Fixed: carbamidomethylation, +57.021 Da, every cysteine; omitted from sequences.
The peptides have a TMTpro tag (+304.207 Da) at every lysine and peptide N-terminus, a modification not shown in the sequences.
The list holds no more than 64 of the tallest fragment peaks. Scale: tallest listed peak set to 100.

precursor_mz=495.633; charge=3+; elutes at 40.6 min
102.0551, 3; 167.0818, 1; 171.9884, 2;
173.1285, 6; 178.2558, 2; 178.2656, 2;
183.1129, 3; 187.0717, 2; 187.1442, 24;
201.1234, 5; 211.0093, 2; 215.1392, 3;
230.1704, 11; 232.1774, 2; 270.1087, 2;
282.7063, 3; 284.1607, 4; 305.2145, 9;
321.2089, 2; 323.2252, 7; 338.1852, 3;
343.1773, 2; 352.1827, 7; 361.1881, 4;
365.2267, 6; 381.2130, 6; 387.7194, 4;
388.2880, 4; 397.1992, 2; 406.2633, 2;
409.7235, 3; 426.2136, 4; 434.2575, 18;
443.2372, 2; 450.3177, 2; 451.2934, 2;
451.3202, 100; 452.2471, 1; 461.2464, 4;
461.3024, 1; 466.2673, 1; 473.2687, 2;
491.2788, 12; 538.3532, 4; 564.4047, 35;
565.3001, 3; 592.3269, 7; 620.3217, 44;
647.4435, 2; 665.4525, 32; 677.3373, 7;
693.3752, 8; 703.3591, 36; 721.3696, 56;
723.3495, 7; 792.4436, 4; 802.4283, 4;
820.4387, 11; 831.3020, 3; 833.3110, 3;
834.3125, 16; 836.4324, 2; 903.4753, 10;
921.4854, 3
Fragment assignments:
451.32: y1
564.40: y2
282.71: y2 2+
665.45: y3
434.26: b1
491.28: b2
620.32: b3
721.37: b4
820.44: b5
921.49: b6
647.44: y3-H2O
473.27: b2-H2O
703.36: b4-H2O
802.43: b5-H2O
903.48: b6-H2O
406.26: a1
592.33: a3
693.38: a4
792.44: a5
173.13: internal TV-CO
183.11: internal TV-H2O
187.07: internal GE
187.14: internal TL-CO
201.12: internal TV
215.14: internal TL
102.06: imm(E)
305.21: cleaved tag
Rank 1: EGETVTLK
Assignment confidence: almost certain
Modifications: only the fixed ones | Chemical formula: C53[13C]14H115N11[15N]4O21 | Calculated mass: 1483.8743 Da | Explained intensity: 76% | Bonds covered: 7 of 7 | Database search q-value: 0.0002 | Measured neutral mass: 1483.877 Da

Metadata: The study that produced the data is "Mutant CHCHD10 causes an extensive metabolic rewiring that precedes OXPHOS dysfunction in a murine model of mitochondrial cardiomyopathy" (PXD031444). The sample was prepared from Mus musculus. Sample conditions: material: heart. The sample was digested using trypsin. Measured on Orbitrap Fusion Lumos (HCD).